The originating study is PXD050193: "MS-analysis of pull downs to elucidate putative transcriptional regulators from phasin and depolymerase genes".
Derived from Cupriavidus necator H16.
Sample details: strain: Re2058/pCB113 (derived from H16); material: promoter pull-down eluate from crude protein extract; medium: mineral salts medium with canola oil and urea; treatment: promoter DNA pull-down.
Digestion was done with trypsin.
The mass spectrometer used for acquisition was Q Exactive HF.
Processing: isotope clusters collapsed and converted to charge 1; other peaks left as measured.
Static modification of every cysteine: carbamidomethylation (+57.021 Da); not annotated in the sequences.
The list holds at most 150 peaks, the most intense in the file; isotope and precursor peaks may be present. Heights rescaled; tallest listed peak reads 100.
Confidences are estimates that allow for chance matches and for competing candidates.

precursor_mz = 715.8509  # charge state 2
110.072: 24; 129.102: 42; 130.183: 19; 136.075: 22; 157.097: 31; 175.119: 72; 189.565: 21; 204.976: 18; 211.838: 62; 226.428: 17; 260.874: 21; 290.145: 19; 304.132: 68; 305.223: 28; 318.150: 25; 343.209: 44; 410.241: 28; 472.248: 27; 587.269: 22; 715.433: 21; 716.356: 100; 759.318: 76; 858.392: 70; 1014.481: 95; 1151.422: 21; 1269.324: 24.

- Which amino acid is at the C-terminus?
  Arginine, R.

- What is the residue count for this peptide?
  Residue count: 14.

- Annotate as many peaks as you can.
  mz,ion
129.102,a2+
157.097,b2+
175.119,y1+
304.132,b3+
343.209,y3+
410.241,b5-CH4SO+
472.248,y4+
587.269,y5+
759.318,y7+
858.392,y8+
1014.481,y10+

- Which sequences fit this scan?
  VGM(+15.99)LGVVGDDEPAR 99%

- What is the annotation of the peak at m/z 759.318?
  The ion observed at m/z 759.318 is y7+. It represents the last 7 residues (GDDEPAR), charge 1+.

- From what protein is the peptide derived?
  D-beta-D-heptose 7-phophosphate kinase (hldA, Q0KDH1), residues 70 to 83.

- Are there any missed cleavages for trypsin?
  None were missed.

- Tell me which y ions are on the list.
  y1, y3, y4, y5, y7, y8 and y10.